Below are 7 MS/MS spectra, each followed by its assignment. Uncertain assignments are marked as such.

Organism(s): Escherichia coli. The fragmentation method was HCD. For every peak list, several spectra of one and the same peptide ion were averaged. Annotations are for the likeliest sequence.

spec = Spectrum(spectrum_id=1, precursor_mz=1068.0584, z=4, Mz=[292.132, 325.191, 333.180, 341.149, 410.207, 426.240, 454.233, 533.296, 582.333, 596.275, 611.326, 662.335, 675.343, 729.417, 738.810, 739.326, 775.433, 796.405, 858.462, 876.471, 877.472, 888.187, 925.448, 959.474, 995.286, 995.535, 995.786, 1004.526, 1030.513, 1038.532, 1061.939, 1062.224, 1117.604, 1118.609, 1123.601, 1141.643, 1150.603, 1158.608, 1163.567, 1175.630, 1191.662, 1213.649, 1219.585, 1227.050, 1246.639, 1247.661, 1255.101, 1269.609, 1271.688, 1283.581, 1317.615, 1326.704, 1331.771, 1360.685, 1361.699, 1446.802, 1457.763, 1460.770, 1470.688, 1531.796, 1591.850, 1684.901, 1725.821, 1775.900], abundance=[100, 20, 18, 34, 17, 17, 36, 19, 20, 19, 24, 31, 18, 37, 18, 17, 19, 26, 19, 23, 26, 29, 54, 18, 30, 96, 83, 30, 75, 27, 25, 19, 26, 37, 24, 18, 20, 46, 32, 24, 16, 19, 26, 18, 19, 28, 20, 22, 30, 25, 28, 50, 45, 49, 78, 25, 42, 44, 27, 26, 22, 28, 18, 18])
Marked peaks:
y3 333.180
y5 533.296
y7 729.417
y8 858.462
y10 1030.513
y11 1158.608
y12 1271.688
y13 1457.763
y20++ 1141.643
y24++ 1331.771
y24+++ 888.187
y28++ 1591.850
y29++ 1684.901
y29+++ 1123.601
y31+++ 1175.630
y36+++ 1326.704
y36++++ 995.286
b2 292.132
int PGDA 341.149
int PGDAL 454.233
y36++++ isotope 995.535
y36++++ 2nd isotope 995.786
Proposed peptide: YQPGDALGVWYQNDPALVKELVELLWLKGDEPVTVEGK - 90%
Elemental formula: C198H302N46O59

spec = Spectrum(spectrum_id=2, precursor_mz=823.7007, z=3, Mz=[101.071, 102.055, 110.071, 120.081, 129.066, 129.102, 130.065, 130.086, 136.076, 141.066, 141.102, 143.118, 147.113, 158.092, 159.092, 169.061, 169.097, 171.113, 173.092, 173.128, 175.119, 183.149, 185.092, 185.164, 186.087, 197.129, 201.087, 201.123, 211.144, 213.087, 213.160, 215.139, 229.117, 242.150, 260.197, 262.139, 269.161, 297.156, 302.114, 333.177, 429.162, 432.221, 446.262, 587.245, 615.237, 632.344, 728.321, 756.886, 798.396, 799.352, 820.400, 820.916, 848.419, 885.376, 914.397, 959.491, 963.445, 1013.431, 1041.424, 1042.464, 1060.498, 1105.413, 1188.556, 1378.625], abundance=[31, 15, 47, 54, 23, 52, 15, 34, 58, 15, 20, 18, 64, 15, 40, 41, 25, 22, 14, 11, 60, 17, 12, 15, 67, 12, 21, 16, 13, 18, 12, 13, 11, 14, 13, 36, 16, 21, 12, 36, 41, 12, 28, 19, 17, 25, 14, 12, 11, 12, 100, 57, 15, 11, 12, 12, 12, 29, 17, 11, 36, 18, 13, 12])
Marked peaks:
y1 147.113
y2 262.139
y3 333.177
y4 446.262
y5 632.344
y7 848.419
y8 963.445
y9 1060.498
b2 186.087
y1-H2O 129.102
y1-NH3 130.086
b2-NH3 169.061
a2 158.092
int QPA 297.156
int PDTD 429.162
int PDTDW 615.237
int PDTDWL 728.321
Q immonium 101.071
E immonium 102.055
F immonium 120.081
W immonium 159.092
Proposed peptide: GQEGM[+15.9949]TFSTQPAGTPDTDWLADK - 90%
Elemental formula: C105H157N27O40S

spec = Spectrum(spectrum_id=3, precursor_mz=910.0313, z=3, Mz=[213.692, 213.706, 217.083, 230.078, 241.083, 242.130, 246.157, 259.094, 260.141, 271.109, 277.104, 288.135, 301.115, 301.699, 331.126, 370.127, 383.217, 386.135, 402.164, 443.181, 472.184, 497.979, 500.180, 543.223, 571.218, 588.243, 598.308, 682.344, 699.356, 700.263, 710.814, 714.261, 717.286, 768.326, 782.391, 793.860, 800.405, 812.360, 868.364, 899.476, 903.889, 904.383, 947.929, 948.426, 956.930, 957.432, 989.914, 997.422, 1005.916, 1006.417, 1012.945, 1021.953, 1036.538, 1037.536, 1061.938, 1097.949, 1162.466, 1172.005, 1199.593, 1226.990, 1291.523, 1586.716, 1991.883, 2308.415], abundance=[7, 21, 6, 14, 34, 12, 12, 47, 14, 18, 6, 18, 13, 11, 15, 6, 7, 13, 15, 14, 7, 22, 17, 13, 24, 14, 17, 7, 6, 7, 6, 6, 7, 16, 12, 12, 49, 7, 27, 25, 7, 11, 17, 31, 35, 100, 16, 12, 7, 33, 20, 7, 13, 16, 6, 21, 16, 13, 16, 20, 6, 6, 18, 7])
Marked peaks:
y2 246.157
y3 383.217
y5 598.308
y6 699.356
y7 800.405
y8 899.476
y9 1036.538
y10 1199.593
y17++ 1005.916
b2 288.135
y7-H2O 782.391
y17-H3PO4++ 956.930
y18-NH3++ 1061.938
y21-H3PO4++ 1172.005
b4-H2O 500.180
b5-H2O 571.218
b6-H2O 700.263
a2 260.141
int PTED 443.181
y9 isotope 1037.536
Proposed peptide: WTDN[+0.9840]AEPTEDS[+79.9663]SDYHVTTSQHAR - 35%; else WTDN[+0.9840]AEPTEDSS[+79.9663]DYHVTTSQHAR - 30%; else WTDN[+0.9840]AEPT[+79.9663]EDSSDYHVTTSQHAR - 25%
Too few site-determining ions to place the modification firmly.

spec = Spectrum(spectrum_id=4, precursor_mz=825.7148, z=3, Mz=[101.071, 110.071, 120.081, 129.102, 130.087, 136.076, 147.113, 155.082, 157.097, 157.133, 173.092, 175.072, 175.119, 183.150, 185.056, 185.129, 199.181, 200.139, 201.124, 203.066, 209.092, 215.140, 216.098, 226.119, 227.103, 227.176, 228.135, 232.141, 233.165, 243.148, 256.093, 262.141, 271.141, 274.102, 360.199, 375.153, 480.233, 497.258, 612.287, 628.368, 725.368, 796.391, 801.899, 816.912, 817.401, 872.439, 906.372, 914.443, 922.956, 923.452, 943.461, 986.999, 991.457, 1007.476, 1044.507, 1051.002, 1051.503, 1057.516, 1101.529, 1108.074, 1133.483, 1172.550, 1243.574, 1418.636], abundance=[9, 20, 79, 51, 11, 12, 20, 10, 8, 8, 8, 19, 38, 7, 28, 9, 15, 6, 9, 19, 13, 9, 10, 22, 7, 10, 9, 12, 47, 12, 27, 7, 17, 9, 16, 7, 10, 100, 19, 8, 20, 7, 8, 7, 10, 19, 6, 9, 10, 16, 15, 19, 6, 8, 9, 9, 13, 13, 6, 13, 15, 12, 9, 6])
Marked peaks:
y1 175.119
y3 360.199
y4 497.258
y5 612.287
y6 725.368
y7 872.439
y8 943.461
y9 1057.516
y14++ 796.391
y17++ 1007.476
y18++ 1051.002
y19++ 1101.529
b2 203.066
b3 274.102
b4 375.153
b13 1418.636
y4-NH3 480.233
b2-H2O 185.056
b3-H2O 256.093
a2 175.072
int AT-H2O 155.082
int AT 173.092
int IN-CO 200.139
int SQ 216.098
int IN 228.135
Q immonium 101.071
H immonium 110.071
F immonium 120.081
y18++ isotope 1051.503
Proposed peptide: DSATSQFFINVADNAFLDHGQR plus a sodium ion in place of a proton (+21.982 Da), site not determined - 99%

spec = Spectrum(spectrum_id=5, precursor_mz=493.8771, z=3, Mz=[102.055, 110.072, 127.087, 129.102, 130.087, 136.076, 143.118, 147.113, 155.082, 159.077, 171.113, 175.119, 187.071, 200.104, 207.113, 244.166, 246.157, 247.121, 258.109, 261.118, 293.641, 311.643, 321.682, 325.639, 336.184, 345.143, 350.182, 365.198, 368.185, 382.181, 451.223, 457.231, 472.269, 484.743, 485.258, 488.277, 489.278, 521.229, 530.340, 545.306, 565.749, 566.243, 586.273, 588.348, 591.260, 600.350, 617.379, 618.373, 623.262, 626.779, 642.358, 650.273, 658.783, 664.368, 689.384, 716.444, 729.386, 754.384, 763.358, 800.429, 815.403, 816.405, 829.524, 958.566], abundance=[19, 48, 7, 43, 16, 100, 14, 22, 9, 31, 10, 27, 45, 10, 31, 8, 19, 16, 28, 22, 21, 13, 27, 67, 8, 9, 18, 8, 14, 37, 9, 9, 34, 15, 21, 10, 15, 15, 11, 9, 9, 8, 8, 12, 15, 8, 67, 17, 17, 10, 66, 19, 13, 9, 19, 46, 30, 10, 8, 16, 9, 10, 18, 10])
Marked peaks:
y1 175.119
y2 246.157
y6 754.384
y9++ 565.749
y10++ 623.262
y11++ 658.783
y10-CH4SO++ 591.260
y11-CH4SO++ 626.779
y11-NH3++ 650.273
a2 207.113
E immonium 102.055
H immonium 110.072
Y immonium 136.076
y9++ isotope 566.243
Proposed peptide: YAN[+0.9840]NDM[+15.9949]HELEAR - 60%; else YANN[+0.9840]DM[+15.9949]HELEAR - 40%
Too few site-determining ions to place the modification firmly.

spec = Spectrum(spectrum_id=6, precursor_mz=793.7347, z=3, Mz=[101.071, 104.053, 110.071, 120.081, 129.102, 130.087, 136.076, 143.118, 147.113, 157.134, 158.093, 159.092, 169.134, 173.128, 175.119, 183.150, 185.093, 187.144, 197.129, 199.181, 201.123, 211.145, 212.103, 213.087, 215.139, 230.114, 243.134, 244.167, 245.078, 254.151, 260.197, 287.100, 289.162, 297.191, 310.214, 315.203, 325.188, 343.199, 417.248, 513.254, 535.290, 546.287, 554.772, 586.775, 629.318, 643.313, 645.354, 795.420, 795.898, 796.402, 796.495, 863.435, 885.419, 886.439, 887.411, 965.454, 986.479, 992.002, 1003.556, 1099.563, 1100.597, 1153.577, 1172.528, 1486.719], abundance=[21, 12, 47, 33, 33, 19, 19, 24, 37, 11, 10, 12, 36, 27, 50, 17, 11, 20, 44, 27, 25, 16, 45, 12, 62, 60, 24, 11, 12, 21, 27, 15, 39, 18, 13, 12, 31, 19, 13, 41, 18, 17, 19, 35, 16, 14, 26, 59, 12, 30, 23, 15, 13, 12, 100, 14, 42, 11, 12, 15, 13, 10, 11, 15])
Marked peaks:
y1 147.113
y2 260.197
y5 546.287
y6 645.354
y8 863.435
b3 230.114
b4 343.199
y1-H2O 129.102
y1-NH3 130.087
b3-H2O 212.103
b4-H2O 325.188
a2 101.071
a4 315.203
int GND 287.100
M immonium 104.053
Proposed peptide: GATLIGSGIETM[+15.9949]QQISMVGNDLK - 85%; else anything else - 15%
Elemental formula: C99H171N27O36S2

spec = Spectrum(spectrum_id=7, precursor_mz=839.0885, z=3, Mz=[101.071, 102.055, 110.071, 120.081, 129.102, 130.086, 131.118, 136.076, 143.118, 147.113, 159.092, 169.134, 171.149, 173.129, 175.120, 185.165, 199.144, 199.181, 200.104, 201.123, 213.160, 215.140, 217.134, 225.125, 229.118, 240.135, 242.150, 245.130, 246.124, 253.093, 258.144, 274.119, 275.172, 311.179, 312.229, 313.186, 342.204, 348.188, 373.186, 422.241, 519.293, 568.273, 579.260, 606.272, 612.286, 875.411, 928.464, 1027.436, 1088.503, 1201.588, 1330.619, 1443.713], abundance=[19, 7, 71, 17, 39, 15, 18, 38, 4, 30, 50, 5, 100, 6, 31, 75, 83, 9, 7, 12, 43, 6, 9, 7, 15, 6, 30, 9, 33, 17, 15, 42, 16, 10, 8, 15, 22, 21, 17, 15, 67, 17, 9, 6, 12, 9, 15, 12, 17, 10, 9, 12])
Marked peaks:
y1 147.113
y2 275.172
y3 422.241
y4 519.293
y9 928.464
y10 1088.503
y11 1201.588
y12 1330.619
y13 1443.713
b2 199.144
b3 312.229
y1-H2O 129.102
y1-NH3 130.086
y2-NH3 258.144
a2 171.149
int VL-CO 185.165
int QA 200.104
int VL 213.160
int PF-CO 217.134
int LQ 242.150
int PF 245.130
int IC[+57.0215]-CO 246.124
int DH 253.093
int IC[+57.0215] 274.119
int LQA 313.186
int PFQ 373.186
Q immonium 101.071
E immonium 102.055
H immonium 110.071
F immonium 120.081
Proposed peptide: VVLQAATDHHLEIC[+57.0215]GGGTHPFQK - 99%
Elemental formula: C110H171N33O33S